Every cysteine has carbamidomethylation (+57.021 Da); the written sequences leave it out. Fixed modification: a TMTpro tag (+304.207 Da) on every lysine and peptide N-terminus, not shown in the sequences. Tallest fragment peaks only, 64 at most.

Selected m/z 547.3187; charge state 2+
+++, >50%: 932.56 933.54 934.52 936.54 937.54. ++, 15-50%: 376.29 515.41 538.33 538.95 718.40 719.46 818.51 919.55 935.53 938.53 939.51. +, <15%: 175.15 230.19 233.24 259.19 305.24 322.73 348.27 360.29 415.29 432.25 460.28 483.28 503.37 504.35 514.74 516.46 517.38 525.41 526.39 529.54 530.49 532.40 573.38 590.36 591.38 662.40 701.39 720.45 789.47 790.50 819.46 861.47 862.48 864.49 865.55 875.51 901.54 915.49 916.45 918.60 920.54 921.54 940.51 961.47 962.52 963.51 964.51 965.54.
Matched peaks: 175.15 = y1, 432.25 = y4, 503.37 = y5, 590.36 = y6, 718.40 = y7, 376.29 = b1, 504.35 = b2, 591.38 = b3, 662.40 = b4, 719.46 = b5, 818.51 = b6, 919.55 = b7, 259.19 = y2-NH3, 415.29 = y4-NH3, 901.54 = b7-H2O, 348.27 = a1, 538.33 = parent-H2O++, 720.45 = b5 isotope, 819.46 = b6 isotope, 920.54 = b7 isotope
Call: AQSAGVTR - 99%
Precursor error: +1.5 ppm; Bond coverage: 7 of 7; Protein match: Calpastatin (Cast, P27321); Neutral mass: 1092.623 Da; Residues the ladder does not order: none

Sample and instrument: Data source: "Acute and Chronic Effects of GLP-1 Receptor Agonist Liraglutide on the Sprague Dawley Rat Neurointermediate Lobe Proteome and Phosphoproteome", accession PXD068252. Sample organism: Rattus norvegicus. Sample details: material: neurointermediate lobe of pituitary; strain: Sprague Dawley; fraction: 10. Proteolytic enzyme: trypsin. How were the spectra acquired? On Orbitrap Fusion Lumos, using CID. Fragment m/z values are accurate only to about 0.5.